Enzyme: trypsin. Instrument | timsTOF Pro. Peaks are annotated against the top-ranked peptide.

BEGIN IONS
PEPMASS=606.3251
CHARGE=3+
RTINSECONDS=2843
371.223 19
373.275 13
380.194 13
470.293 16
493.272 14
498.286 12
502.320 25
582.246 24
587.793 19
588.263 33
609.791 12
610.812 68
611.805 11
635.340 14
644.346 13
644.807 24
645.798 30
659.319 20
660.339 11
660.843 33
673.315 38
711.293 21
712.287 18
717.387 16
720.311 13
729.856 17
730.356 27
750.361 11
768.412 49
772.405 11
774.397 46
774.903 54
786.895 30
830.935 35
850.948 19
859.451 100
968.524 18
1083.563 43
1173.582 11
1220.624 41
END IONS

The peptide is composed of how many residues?
Its length is 16 residues.

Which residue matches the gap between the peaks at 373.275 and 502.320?
The gap amounts to 129.045; the matching residue is glutamate (E) at residue mass 129.043.

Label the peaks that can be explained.
373.275: y3 +LIK; 502.320: y4 +E; 768.412: y6 +EH; 968.524: y8 +TV; 1083.563: y9 +D; 1220.624: y10 +H; 610.812: y10^2; 660.339: y11^2 +V; 774.397: y13^2 +DL; 830.935: y14^2 +I; 859.451: y15^2 +G; 498.286: b5; 850.948: y15-17^2; 470.293: a5; 493.272: int HELI; 774.903: y13^2 M+1

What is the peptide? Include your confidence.
VGIDLVHDTVEHELIK
Confidence: 0.99